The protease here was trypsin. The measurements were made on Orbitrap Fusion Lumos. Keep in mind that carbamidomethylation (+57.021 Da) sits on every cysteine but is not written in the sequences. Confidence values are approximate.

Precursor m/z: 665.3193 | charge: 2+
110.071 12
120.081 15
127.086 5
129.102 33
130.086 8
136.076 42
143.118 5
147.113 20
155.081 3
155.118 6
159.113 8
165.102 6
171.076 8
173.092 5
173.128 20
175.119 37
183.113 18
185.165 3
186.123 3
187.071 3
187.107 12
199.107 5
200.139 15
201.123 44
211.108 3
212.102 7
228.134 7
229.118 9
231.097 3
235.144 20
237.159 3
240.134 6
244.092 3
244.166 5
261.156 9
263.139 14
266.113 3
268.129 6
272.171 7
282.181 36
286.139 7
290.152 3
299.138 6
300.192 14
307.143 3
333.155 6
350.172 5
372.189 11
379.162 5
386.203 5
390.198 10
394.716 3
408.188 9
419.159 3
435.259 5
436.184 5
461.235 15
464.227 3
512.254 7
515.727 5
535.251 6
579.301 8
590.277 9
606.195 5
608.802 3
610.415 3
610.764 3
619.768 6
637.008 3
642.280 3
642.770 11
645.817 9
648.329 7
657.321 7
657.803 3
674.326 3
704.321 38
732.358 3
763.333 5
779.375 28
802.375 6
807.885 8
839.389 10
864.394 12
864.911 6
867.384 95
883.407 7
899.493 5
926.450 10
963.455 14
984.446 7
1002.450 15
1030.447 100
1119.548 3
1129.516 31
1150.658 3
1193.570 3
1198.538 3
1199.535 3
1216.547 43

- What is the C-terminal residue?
  It is lysine (K).

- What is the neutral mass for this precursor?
  Neutral mass = 2 × (m/z − 1.00728) = 1328.624 Da.

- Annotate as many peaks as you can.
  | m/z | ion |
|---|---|
| 147.113 | y1 |
| 261.156 | y3 |
| 390.198 | y4 |
| 461.235 | y5 |
| 590.277 | y6 |
| 704.321 | y7 |
| 867.384 | y8 |
| 1030.447 | y9 |
| 515.727 | y9++ |
| 1129.516 | y10 |
| 1216.547 | y11 |
| 201.123 | b2 |
| 300.192 | b3 |
| 129.102 | y1-H2O |
| 130.086 | y1-NH3 |
| 186.123 | y2-H2O |
| 187.107 | y2-NH3 |
| 372.189 | y4-H2O |
| 1198.538 | y11-H2O |
| 183.113 | b2-H2O |
| 282.181 | b3-H2O |
| 173.128 | a2 |
| 187.071 | int(T[Formyl]G) |
| 235.144 | int(VY-CO) |
| 244.092 | int(NE) |
| 263.139 | int(VY) |
| 350.172 | int(SVY) |
| 136.076 | Imm-Y |
| 1199.535 | y11-H2O M+1 |

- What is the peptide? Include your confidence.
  {"ISVYYNEAT[Formyl]GGK": "probable"}

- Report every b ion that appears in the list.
  b2 and b3.